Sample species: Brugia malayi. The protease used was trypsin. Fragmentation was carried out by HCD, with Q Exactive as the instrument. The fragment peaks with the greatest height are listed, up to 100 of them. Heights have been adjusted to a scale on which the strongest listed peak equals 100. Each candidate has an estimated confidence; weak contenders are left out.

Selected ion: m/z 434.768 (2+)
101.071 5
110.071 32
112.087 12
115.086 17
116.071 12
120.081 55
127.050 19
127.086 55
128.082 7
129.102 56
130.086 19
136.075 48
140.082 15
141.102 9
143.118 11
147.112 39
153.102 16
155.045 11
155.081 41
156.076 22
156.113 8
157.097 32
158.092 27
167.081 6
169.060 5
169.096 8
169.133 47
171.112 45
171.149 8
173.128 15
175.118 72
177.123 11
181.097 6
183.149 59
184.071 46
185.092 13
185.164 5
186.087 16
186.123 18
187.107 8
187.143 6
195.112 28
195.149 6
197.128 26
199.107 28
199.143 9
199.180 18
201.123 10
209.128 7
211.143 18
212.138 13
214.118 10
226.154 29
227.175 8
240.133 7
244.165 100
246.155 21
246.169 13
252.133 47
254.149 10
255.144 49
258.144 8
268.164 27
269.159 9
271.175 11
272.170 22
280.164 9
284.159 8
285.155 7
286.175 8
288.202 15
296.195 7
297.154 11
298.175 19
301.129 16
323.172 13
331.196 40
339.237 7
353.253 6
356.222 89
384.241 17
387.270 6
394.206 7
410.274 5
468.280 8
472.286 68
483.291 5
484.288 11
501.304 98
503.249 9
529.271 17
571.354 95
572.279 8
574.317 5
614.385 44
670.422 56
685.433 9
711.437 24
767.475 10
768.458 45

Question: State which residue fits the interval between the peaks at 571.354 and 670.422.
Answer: The spacing of 99.068 matches valine (V), whose residue mass is 99.068.

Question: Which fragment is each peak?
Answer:
* 112.087 = immonium R-NH3
* 158.092 = y1-NH3
* 171.112 = a2
* 175.118 = y1
* 181.097 = b2-H2O
* 199.107 = b2
* 255.144 = y2-NH3
* 268.164 = int(VVS-H2O)
* 272.170 = y2
* 280.164 = b3-H2O
* 286.175 = int(VVS)
* 296.195 = int(PVV)
* 298.175 = b3
* 384.241 = y7++
* 472.286 = y4
* 571.354 = y5
* 670.422 = y6
* 767.475 = y7

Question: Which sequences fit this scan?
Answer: TPVVSIPR
Probability correct: 99%
Likely interfering peptide: VGPLGLSPK [z=2] - y1 147.112, b2 157.097, y2 244.165, b3 254.149, y3 331.196, y5 501.304, y6 614.385, y7 711.437, y8 768.458